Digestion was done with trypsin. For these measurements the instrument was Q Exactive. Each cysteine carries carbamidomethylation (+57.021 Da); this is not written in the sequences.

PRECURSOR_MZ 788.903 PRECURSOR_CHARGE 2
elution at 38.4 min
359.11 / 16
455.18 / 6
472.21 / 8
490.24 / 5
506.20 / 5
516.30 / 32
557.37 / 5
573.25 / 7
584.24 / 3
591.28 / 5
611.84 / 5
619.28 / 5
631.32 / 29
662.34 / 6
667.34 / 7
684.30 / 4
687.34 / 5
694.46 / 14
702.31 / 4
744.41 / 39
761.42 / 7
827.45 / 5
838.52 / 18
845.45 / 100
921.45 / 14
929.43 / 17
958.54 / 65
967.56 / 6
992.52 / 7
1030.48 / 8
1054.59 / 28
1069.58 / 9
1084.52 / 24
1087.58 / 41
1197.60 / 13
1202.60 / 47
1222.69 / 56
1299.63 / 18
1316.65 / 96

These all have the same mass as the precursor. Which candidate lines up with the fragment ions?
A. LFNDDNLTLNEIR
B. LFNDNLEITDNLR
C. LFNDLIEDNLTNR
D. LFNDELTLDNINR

Answer: D (LFNDELTLDNINR).

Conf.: confident, 99%
Fragment ions:
ion	m/z
y4	516.30
y5	631.32
y6	744.41
y7	845.45
y8	958.54
y9	1087.58
y10	1202.60
y11	1316.65
b4	490.24
b5	619.28
y7-18	827.45
y9-18	1069.58
y11-17	1299.63
b4-18	472.21
a5	591.28